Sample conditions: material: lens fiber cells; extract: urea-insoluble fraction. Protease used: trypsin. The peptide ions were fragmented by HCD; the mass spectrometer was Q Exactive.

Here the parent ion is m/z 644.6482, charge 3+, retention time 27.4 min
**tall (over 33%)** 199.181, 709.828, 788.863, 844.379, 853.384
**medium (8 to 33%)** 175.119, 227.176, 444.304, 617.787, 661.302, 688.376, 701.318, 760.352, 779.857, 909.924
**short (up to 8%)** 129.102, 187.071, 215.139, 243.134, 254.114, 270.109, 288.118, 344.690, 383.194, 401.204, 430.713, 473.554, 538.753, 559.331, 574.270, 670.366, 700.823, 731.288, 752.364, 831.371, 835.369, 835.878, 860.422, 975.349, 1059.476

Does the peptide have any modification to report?
None to report.

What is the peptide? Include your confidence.
LLEGTPSSASEGDEDLRR
Confidence: secure

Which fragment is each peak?
709.83 = y13^2, 853.38 = y16^2, 199.18 = a2, 788.86 = y15^2, 844.38 = y16-H2O^2, 227.18 = b2, 175.12 = y1, 444.30 = y3, 909.92 = y17^2, 701.32 = y13-NH3^2, 688.38 = y5, 779.86 = y15-H2O^2, 661.30 = y12^2, 617.79 = y11^2, 760.35 = y14^2, 243.13 = int(LE), 215.14 = int(LE-CO), 700.82 = y13-H2O^2, 270.11 = int(EGT-H2O), 1059.48 = y9-NH3, 288.12 = int(EGT), 860.42 = y7, 559.33 = y4, 344.69 = y5^2, 670.37 = y5-H2O, 187.07 = int(EG), 574.27 = y10^2, 401.20 = int(LEGT), 538.75 = y9^2, 430.71 = y7^2

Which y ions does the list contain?
y1, y3, y4, y5, y7, y9, y10, y11, y12, y13, y14, y15, y16 and y17.